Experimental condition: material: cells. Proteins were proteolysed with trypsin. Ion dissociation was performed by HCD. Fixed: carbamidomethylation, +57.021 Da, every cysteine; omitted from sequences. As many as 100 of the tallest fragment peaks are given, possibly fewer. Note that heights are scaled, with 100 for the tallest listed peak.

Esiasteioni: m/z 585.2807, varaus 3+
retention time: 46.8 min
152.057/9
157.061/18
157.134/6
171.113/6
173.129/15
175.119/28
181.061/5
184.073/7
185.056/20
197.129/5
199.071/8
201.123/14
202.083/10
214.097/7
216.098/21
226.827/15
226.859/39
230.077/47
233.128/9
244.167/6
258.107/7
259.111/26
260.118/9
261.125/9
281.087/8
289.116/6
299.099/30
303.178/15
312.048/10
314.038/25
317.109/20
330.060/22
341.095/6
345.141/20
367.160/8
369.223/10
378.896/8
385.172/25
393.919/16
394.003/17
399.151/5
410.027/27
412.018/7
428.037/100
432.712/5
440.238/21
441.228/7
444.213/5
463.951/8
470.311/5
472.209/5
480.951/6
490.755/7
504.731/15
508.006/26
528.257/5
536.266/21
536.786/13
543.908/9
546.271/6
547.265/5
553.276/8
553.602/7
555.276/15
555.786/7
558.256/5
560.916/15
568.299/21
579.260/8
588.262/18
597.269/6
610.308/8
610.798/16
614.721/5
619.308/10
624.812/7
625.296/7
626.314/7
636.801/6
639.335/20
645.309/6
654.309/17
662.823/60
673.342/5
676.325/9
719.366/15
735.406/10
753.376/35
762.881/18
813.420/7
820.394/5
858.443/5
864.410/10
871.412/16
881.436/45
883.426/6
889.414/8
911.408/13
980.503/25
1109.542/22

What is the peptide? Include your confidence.
NN[Deamidated]SLSQEVQNAQHQR
Assignment confidence: strong
Could also be: N[Deamidated]NSLSQEVQNAQHQR (very weak)
Too few site-determining ions to place the modification firmly.

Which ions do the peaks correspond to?
662.823: y11++
230.077: b2+
881.436: y7+
753.376: y6+
299.099: b3-H2O+
175.119: y1+
980.503: y8+
1109.542: y9+
568.299: y4+
440.238: y3+
639.335: y5+
317.109: b3+
345.141: int SQE
762.881: y13++
654.309: y11-NH3++
610.798: y10-NH3++
303.178: y2+
719.366: y12++
555.276: y9++
619.308: y10++
202.083: a2+
864.410: y7-NH3+
610.308: y10-H2O++
490.755: y8++
289.116: a3+
546.271: y9-H2O++
820.394: y14++
444.213: int SQEV
432.712: y7-NH3++
547.265: y14+++